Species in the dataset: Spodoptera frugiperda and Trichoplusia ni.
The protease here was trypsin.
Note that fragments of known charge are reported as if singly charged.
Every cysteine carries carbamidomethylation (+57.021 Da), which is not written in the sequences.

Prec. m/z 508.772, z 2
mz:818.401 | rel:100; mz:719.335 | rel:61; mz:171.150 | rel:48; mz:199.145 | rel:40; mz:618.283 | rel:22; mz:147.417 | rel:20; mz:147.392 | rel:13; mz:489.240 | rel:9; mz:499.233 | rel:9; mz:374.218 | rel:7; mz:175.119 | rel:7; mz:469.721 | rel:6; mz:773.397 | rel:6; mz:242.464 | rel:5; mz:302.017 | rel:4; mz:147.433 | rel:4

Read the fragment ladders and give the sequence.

The precursor sits at m/z 508.772 with charge 2+, so the neutral mass is 1015.529 Da.

y series read C-terminus first; origin at water plus a proton (19.018):
y1 175.119: +156.101 = R
y3 374.218: +199.099 = possibly A + Q (order not shown)
y4 489.240: +115.022 = D
y5 618.283: +129.043 = E
y6 719.335: +101.052 = T
y7 818.401: +99.066 = V
Subtract the last y ion from the whole peptide (MH+): 198.14 = perhaps V + V

Putting the steps together: <198.14>VTED<199.099>R. This is not a full sequence.

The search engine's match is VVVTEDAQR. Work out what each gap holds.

198.14 = VV (calculated 198.137)
199.099 = AQ (calculated 199.096)
Total: 1015.530 Da calculated, 1015.529 Da from the precursor.

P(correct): 99%
Explained peaks: 175.119 -> y1 | 374.218 -> y3 | 489.240 -> y4 | 618.283 -> y5 | 719.335 -> y6 | 818.401 -> y7 | 199.145 -> b2 | 171.150 -> a2